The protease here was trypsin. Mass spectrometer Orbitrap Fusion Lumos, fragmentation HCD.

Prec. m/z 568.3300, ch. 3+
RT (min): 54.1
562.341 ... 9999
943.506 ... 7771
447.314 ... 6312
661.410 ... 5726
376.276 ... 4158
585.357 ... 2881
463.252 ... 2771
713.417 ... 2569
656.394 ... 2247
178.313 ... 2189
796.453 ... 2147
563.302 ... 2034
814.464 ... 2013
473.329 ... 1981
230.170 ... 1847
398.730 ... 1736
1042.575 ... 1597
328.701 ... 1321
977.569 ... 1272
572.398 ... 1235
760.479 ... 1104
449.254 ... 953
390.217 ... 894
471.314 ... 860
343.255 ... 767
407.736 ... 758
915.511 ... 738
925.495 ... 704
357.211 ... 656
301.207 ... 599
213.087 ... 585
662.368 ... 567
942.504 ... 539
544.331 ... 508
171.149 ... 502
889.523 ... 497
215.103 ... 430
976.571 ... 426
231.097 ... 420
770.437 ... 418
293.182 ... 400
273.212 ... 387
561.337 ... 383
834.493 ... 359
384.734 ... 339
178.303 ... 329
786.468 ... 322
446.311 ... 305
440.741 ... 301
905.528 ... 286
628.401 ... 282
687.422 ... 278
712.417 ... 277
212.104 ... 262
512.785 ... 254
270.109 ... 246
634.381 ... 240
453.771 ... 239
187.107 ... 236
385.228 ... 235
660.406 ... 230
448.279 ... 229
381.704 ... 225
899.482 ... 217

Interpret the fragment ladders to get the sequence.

The precursor's neutral mass is 1701.968 Da, given m/z 568.3300 and charge 3+.

y-ion ladder, read starting at the C-terminus, from H2O plus a proton (19.018):
y1 376.276: +357.258 = K(+229.16)
y2 447.314: +71.038 = A
y3 562.341: +115.027 = D
y4 661.410: +99.069 = V
y5 760.479: +99.069 = V
y6 889.523: +129.044 = E
Difference between MH+ and the last y ion: 813.45 = an open gap

From a start of one proton (1.007), the b ions read from the N-terminal end:
b1 343.255: +342.248 = L/I with the terminal +229.16
b2 471.314: +128.059 = Q
b3 585.357: +114.043 = N
b4 656.394: +71.037 = A
b5 713.417: +57.023 = G
b6 814.464: +101.047 = T
b7 943.506: +129.042 = E
b8 1042.575: +99.069 = V

Peptide match (tmt)-IQNAGTEVVDAK(tmt); calc. mass 1701.967 Da. These steps cannot tell L from I.

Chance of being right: 0.99
Ions assigned:
562.341 → y3+
943.506 → b7+
447.314 → y2+
661.410 → y4+
376.276 → y1+
585.357 → b3+
713.417 → b5+
656.394 → b4+
796.453 → b6-H2O+
814.464 → b6+
230.170 → intact tag
1042.575 → b8+
760.479 → y5+
471.314 → b2+
343.255 → b1+
915.511 → a7+
925.495 → b7-H2O+
213.087 → internal TE-H2O
544.331 → y3-H2O+
889.523 → y6+
215.103 → internal VD
231.097 → internal TE
786.468 → a6+
628.401 → a4+
187.107 → internal VD-CO